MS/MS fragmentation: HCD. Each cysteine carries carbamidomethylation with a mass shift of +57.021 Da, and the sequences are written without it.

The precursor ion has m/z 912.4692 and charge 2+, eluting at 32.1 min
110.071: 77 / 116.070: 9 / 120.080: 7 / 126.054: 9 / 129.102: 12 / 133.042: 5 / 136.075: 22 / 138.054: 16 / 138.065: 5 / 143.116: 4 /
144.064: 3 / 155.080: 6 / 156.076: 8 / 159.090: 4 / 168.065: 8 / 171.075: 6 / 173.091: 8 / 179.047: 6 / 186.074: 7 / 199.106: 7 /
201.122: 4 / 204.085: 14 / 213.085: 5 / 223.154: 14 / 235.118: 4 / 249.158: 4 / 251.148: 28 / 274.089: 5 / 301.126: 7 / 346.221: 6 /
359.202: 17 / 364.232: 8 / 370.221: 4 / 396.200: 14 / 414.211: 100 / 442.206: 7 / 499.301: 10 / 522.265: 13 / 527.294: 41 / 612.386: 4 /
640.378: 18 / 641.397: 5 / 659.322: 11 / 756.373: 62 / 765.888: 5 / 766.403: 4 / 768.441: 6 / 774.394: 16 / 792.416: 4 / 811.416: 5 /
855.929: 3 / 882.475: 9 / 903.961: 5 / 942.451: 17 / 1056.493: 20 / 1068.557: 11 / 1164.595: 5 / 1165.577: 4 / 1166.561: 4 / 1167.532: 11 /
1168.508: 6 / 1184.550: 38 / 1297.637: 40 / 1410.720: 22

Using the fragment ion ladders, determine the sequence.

The precursor ion (m/z 912.4692, charge 2+) has a neutral mass of 1822.924 Da.

y series (read from the C-terminus; start 19.018, water plus a proton):
y1 116.070: +97.052 = P
y3 359.202: +243.132 = possibly D + K, or R + S (order not shown)
y4 522.265: +163.063 = Y
y5 659.322: +137.057 = H
y6 756.373: +97.051 = P
y7 942.451: +186.078 = W
y8 1056.493: +114.042 = N
y9 1184.550: +128.057 = Q
y10 1297.637: +113.087 = L/I
y11 1410.720: +113.083 = L/I
From the last y ion to the whole peptide (MH+): 413.21 = a gap (residues unknown)

From a start of one proton (1.007), the b ions read from the N-terminal end:
b 414.211: +413.204 = a gap (residues unknown)
b 527.294: +113.083 = L/I
b 640.378: +113.084 = L/I
b 768.441: +128.063 = Q
b 882.475: +114.034 = N
b 1068.557: +186.082 = W

These singly charged ions give only part of the sequence: [413.204]LLQNWPHY[243.132]P. Read L as L or I.

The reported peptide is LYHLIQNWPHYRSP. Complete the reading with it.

LYH accounts for the 413.204 gap (calc. 413.206).
RS accounts for the 243.132 gap (calc. 243.133).
The peptide's calculated mass is 1822.927 Da.

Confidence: high, 99%
Fragment matches: 110.071 imm(H), 116.070 y1, 136.075 imm(Y), 159.090 imm(W), 223.154 int(HL-CO), 235.118 int(PH), 249.158 a2, 251.148 int(HL), 301.126 int(YH), 359.202 y3, 364.232 int(HLI), 396.200 b3-H2O, 414.211 b3, 499.301 a4, 522.265 y4, 527.294 b4, 612.386 a5, 640.378 b5, 659.322 y5, 756.373 y6, 768.441 b6, 774.394 y12²⁺, 811.416 b12²⁺, 855.929 y13²⁺, 882.475 b7, 903.961 precursor-NH3²⁺, 942.451 y7, 1056.493 y8, 1068.557 b8, 1167.532 y9-NH3, 1184.550 y9, 1297.637 y10, 1410.720 y11